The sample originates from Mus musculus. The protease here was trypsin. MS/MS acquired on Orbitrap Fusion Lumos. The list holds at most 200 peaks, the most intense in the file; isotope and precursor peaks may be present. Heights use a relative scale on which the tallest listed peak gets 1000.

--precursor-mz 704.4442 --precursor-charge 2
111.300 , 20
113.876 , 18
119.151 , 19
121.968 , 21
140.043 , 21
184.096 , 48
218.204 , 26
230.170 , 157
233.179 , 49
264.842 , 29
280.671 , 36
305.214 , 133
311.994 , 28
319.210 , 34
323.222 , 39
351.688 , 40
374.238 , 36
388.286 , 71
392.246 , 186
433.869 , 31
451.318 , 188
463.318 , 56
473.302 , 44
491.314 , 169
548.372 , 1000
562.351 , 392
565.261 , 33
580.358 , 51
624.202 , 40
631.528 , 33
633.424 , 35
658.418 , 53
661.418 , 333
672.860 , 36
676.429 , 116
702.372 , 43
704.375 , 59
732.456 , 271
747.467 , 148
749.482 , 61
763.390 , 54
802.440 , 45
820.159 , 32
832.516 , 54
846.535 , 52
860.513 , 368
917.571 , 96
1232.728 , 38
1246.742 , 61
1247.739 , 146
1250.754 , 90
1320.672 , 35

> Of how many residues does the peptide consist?
It has 8 residues.

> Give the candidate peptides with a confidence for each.
[+304.2071]-SVAVAQPK[+304.2071], probability 0.99

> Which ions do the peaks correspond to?
305.214 is whole tag, 374.238 is y(4)^2+, 392.246 is b(1), 451.318 is y(1), 463.318 is a(2), 473.302 is b(2)-H2O, 491.314 is b(2), 548.372 is y(2), 562.351 is b(3), 633.424 is a(4), 658.418 is y(3)-H2O, 661.418 is b(4), 676.429 is y(3), 732.456 is b(5), 747.467 is y(4), 832.516 is a(6), 846.535 is y(5), 860.513 is b(6), 917.571 is y(6)

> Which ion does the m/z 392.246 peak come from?
m/z 392.246 corresponds to b(1), i.e. the first residue (S), charge 1+.

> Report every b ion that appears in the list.
b1, b2, b3, b4, b5 and b6.